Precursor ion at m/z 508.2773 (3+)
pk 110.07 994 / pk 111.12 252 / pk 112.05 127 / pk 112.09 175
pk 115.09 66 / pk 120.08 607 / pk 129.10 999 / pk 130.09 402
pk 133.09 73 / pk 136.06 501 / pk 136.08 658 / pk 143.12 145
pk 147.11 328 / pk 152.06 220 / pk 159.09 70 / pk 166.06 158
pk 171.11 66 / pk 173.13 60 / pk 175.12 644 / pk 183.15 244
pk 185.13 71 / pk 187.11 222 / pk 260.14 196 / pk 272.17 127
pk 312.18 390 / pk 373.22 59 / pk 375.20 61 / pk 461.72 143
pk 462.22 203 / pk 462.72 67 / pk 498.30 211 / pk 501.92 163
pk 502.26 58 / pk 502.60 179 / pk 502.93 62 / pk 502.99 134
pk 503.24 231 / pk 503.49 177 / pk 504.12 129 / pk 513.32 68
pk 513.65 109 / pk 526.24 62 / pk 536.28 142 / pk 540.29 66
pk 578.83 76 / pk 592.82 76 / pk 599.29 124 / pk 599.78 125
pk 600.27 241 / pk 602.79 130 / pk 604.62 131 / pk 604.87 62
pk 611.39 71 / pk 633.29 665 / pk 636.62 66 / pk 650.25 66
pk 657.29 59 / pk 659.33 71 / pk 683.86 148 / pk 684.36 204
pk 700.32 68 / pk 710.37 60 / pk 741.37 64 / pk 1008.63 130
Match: RLVEITYEGMRR, fairly confident
Mods: none
Molecular formula: C65H111N21O19S
Calculated monoisotopic mass: 1521.8086 Da
Bond coverage: 5 of 11
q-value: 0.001
Protein: Methionine aminopeptidase (map, A0A0H3C9X3)
Protein positions: 137-148
Stretches of unproven order: L2-E4, T6-E8, G9-R11
Labelled peaks:
immonium R-NH3	112.09
immonium Y	136.08
y1	175.12
y4²⁺	260.14
b4	498.30
y4-NH3	502.26
prec-NH3³⁺	502.60
b5	611.39
y11²⁺	683.86
y11²⁺ isotope	684.36

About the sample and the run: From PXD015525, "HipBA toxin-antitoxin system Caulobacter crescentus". The sample was obtained from Caulobacter vibrioides NA1000. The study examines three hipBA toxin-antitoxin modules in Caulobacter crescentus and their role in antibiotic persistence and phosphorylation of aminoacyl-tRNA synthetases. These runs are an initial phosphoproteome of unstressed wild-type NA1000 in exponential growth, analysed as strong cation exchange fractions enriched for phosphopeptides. Digestion of the proteins employed trypsin. Acquisition details: instrument Q Exactive, fragmentation HCD.